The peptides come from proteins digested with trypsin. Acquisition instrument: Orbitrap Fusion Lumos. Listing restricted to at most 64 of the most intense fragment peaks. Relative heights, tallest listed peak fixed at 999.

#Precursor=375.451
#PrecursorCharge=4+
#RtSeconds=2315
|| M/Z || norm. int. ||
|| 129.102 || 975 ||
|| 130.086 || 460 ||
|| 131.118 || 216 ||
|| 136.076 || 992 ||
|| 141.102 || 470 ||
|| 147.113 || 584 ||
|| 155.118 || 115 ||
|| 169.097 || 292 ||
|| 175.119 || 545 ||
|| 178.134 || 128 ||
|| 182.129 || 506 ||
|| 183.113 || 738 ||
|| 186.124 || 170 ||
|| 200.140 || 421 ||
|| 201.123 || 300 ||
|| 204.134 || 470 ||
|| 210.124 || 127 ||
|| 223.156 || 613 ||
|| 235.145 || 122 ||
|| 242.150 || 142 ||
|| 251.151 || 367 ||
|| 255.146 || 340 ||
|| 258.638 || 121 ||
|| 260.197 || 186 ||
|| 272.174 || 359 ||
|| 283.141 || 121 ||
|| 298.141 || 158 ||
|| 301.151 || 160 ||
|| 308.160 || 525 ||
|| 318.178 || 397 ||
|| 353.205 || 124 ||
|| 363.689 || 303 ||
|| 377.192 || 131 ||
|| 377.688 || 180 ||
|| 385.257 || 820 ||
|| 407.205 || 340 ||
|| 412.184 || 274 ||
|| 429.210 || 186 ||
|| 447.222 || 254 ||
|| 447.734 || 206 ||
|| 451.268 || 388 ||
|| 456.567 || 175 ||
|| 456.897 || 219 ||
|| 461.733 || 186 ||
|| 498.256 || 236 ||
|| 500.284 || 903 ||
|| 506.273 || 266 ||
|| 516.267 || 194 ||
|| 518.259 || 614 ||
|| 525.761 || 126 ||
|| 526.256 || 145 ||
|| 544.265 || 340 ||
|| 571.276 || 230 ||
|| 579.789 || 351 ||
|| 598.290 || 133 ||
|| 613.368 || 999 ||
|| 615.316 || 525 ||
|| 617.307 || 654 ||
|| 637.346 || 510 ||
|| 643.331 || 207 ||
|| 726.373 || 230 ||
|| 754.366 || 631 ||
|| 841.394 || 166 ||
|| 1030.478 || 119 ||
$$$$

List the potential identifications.
#1 IQVYSRHPAENGK [99%]

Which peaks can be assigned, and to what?
imm Y = 136.076, y1-H2O+ = 129.102, y5+ = 518.259, y1+ = 147.113, y6++ = 308.160, y6+ = 615.316, y2+ = 204.134, y1-NH3+ = 130.086, y3+ = 318.178, y10++ = 579.789, int(YSR) = 407.205, int(YSRH) = 544.265, int(PAEN) = 412.184, int(VYSR) = 506.273, y4+ = 447.222, y9++ = 498.256, y10-NH3++ = 571.276, y4-H2O+ = 429.210, y2-H2O+ = 186.124, y3-NH3+ = 301.151, int(PAE) = 298.141, b2+ = 242.150, y6-NH3+ = 598.290

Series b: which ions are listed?
b2.

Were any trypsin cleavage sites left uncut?
1 in total, after R6.

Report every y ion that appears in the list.
y1, y2, y3, y4, y5, y6, y9 and y10.